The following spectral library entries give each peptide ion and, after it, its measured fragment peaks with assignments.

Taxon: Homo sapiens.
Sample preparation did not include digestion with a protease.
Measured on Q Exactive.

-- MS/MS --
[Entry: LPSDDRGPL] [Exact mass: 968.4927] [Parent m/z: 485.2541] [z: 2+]
- 120.080;2
- 129.102;1
- 132.102;4 y1
- 136.075;2
- 141.102;1
- 157.097;2 int PS-CO
- 176.111;2
- 183.149;4 a2
- 185.092;2 int PS
- 202.108;2
- 203.139;2
- 211.143;4 b2
- 224.637;9
- 226.154;1
- 229.154;3 y2
- 254.161;4
- 273.164;8
- 321.689;4
- 322.191;4
- 326.207;4
- 345.141;1
- 347.199;1
- 363.164;1
- 370.717;1
- 372.168;2
- 380.659;1
- 419.708;2 b8^2
- 423.258;3
- 428.252;1
- 431.181;1
- 442.278;2 y4
- 443.067;2
- 449.261;8
- 490.367;1
- 513.315;2
- 546.320;10
- 557.304;6 y5
- 642.372;2
- 661.275;2
- 672.330;8 y6
- 674.361;1
- 695.396;1
- 732.312;4
- 741.352;2 b7
- 759.363;39 y7
- 765.436;3
- 769.366;3
- 802.459;2
- 803.348;16
- 803.446;1
- 817.359;5
- 837.477;2
- 847.375;3
- 856.414;100 y8
- 899.504;3
- 901.931;1
- 968.603;11
Confidence: 0.99

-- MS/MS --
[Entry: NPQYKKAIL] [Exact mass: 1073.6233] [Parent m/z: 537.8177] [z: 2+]
- 129.102;6
- 132.102;8 y1
- 157.133;4 int AI-CO
- 184.108;5 a2
- 185.128;3 int AI
- 195.076;5 b2-NH3
- 203.139;3
- 212.103;4 b2
- 226.118;5 int PQ
- 245.186;6 y2
- 254.160;3
- 300.062;7
- 323.133;4 b3-NH3
- 340.160;7 b3
- 406.728;3 b7-H2O^2
- 416.035;4
- 423.262;5
- 436.699;4
- 441.248;4
- 444.316;4 y4
- 455.244;3
- 481.238;4
- 481.759;8
- 528.277;3
- 528.800;9
- 572.414;7 y5
- 597.115;9
- 604.382;10
- 643.292;4
- 705.375;9
- 714.422;6
- 716.406;4 int PQYKKA
- 718.400;3
- 725.364;8
- 732.442;4
- 733.431;3
- 735.475;18 y6
- 738.361;7
- 756.377;7
- 759.417;3 b6
- 773.321;6
- 796.394;9
- 801.496;11
- 812.435;2 b7-H2O
- 813.424;19 b7-NH3
- 829.493;39
- 830.451;11 b7
- 844.363;10
- 846.511;23 y7-NH3
- 847.501;3
- 863.538;12 y7
- 872.391;7
- 898.516;10
- 915.541;22 a8
- 925.537;11
- 926.494;2
- 943.426;4
- 943.541;18 b8
- 947.547;4
- 960.586;100 y8
- 961.567;3
- 1036.625;5
- 1039.595;12
- 1057.589;33
Confidence: 0.99

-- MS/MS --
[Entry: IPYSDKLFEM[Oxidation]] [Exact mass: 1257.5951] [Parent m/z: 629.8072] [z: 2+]
- 120.079;4 imm. F
- 129.102;3
- 136.076;8 imm. Y
- 166.053;13 y1
- 181.097;3
- 183.149;8 a2
- 191.081;11
- 195.089;3
- 207.100;4
- 211.144;8 b2
- 233.129;26 int PY-CO
- 245.095;3
- 261.123;10 int PY
- 277.086;7 y2-H2O
- 292.129;4
- 295.096;5 y2
- 308.173;3
- 324.130;4
- 356.127;20
- 416.228;3
- 437.212;5
- 442.165;7 y3
- 444.246;3 int SDKL
- 448.716;3
- 449.219;4
- 463.182;4 int PYSD
- 473.250;4
- 494.225;3 int YSDK
- 496.221;3
- 524.217;6
- 555.248;4 y4
- 577.310;3
- 588.299;4
- 591.281;6 int PYSDK
- 602.294;6
- 605.305;11
- 607.310;10
- 683.342;6 y5
- 686.353;7 b6-H2O
- 704.361;10 b6
- 715.381;4
- 718.387;6
- 720.358;6
- 754.376;7
- 798.371;9 y6
- 817.441;3 b7
- 821.402;9 y7-CH4SO
- 823.433;3
- 851.428;11
- 867.388;4 y7-H2O
- 883.450;12
- 884.468;19
- 885.402;65 y7
- 952.482;3
- 964.512;3 b8
- 980.471;18
- 984.465;9 y8-CH4SO
- 1030.453;4 y8-H2O
- 1048.464;55 y8
- 1063.514;6
- 1081.519;21 y9-CH4SO
- 1093.556;3 b9
- 1127.510;19 y9-H2O
- 1145.518;100 y9
Confidence: 0.99

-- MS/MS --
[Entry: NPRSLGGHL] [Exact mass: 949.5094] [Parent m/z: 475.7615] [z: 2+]
- 129.102;2
- 132.102;1 y1
- 269.161;5 y2
- 326.183;1 y3
- 383.203;3 y4
- 387.209;1
- 401.212;1 b8-H2O^2
- 418.739;4 y8^2
- 420.238;1
- 451.586;1
- 451.922;1
- 457.726;1
- 466.759;9 p-H2O^2
- 469.251;1
- 568.319;3 b5
- 583.317;2 y6
- 585.342;1
- 625.343;4 b6
- 654.367;5 a7
- 665.335;4 b7-NH3
- 682.362;46 b7
- 732.393;2
- 774.401;6
- 791.425;41 a8
- 802.403;4 b8-NH3
- 819.420;35 b8
- 821.460;2
- 837.426;25
- 879.525;2
- 890.498;2
- 901.494;3
- 904.506;2
- 915.481;4
- 920.512;4
- 928.556;1
- 933.498;22
- 950.519;100 p
- 1255.696;2
- 1294.679;7
Confidence: 0.99

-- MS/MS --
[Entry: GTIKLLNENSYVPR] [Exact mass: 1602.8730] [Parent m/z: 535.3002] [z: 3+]
- 120.076;9
- 129.102;36
- 131.082;9 a2
- 136.076;30 imm. Y
- 159.077;15 b2
- 166.086;7
- 167.056;10
- 173.129;19
- 175.119;18 y1
- 182.081;10
- 187.144;10
- 201.124;8
- 223.108;10
- 226.082;7 int NE-H2O
- 239.095;6
- 242.187;8 int IK
- 244.093;8 int NE
- 253.086;7
- 254.149;14 b3-H2O
- 272.172;71 y2
- 281.050;6
- 299.062;58
- 331.099;18
- 355.270;6 int IKL
- 359.029;10
- 371.240;77 y3
- 415.037;20
- 495.329;12 b5-H2O
- 503.108;9
- 509.279;22
- 513.340;29 b5
- 621.336;100 y5
- 626.423;41 b6
- 650.348;10
- 664.347;15
- 702.319;6
- 703.321;16
- 717.364;14 y6-H2O
- 718.348;35 y6-NH3
- 727.338;20
- 730.395;10
- 735.376;61 y6
- 740.468;23 b7
- 792.416;13
- 816.406;17
- 847.380;14
- 855.396;24
- 864.417;12 y7
- 869.498;19
- 885.432;8
- 903.441;12
- 904.471;9
- 932.519;18
- 956.453;13
- 961.437;12 y8-NH3
- 1051.567;8
- 1070.586;16 b10
- 1074.519;8 y9-NH3
- 1187.605;9 y10-NH3
- 1199.626;13
- 1216.655;15
- 1315.706;13
- 1332.727;9 b12
- 1428.781;10 y12-NH3
Confidence: 0.99